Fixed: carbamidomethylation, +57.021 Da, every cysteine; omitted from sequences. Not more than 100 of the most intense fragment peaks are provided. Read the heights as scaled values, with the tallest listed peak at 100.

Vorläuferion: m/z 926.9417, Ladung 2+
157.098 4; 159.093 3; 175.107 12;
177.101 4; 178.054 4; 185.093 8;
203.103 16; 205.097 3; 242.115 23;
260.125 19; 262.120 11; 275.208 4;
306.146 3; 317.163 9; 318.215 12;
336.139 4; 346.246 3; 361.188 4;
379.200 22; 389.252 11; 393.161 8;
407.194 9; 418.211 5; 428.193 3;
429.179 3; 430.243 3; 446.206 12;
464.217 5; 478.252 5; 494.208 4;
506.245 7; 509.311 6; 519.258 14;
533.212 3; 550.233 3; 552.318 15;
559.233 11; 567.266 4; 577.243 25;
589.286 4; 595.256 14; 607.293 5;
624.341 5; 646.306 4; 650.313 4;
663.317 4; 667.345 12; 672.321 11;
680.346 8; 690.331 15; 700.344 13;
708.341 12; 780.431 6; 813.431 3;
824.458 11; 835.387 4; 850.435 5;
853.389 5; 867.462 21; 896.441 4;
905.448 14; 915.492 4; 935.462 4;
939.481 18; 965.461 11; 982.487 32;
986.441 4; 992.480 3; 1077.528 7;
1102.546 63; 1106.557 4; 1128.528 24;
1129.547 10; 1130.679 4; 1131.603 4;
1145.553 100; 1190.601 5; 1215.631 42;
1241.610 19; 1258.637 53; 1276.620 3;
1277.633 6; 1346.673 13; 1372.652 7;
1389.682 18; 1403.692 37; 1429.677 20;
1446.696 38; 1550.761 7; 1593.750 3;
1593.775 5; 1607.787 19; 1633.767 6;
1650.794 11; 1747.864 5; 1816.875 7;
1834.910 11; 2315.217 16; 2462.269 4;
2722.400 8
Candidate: TTGFGMIYDSLDYAK(+43.01)K
How sure: 85%
PTMs: carbamylation on K15
Precursor error: -1.3 ppm
Protein: Small ribosomal subunit protein eS24 (RPS24, P62847)
Position in protein: 69-84
Taxon: Homo sapiens
Neutral mass: 1851.869 Da
Residues whose order the peaks leave open: K15-K16
Annotated peaks: 175.107 = a2 | 185.093 = b2-H2O | 203.103 = b2 | 205.097 = int(GF) | 242.115 = b3-H2O | 260.125 = b3 | 262.120 = int(GFG) | 306.146 = int(TGF) | 318.215 = y2 | 336.139 = int(FGM) | 379.200 = a4 | 389.252 = y3 | 393.161 = int(GFGM) | 407.194 = b4 | 446.206 = b5-H2O | 464.217 = b5 | 552.318 = y4 | 567.266 = a6 | 577.243 = b6-H2O | 595.256 = b6 | 650.313 = y5-NH3 | 667.345 = y5 | 680.346 = a7 | 690.331 = b7-H2O | 708.341 = b7 | 780.431 = y6 | 850.435 = y7-NH3 | 853.389 = b8-H2O | 867.462 = y7 | 965.461 = y8-NH3 | 982.487 = y8 | 986.441 = b9 | 1128.528 = y9-NH3 | 1145.553 = y9 | 1241.610 = y10-NH3 | 1258.637 = y10 | 1372.652 = y11-NH3 | 1389.682 = y11 | 1429.677 = y12-NH3 | 1446.696 = y12 | 1593.750 = y13 | 1633.767 = y14-NH3 | 1650.794 = y14

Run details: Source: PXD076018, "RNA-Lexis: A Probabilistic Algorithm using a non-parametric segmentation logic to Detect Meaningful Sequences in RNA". The sample was obtained from Homo sapiens. Protein cleavage by trypsin. Spectra were acquired on Orbitrap Exploris 480. Charge deconvolution was applied to those fragments whose charge was readable.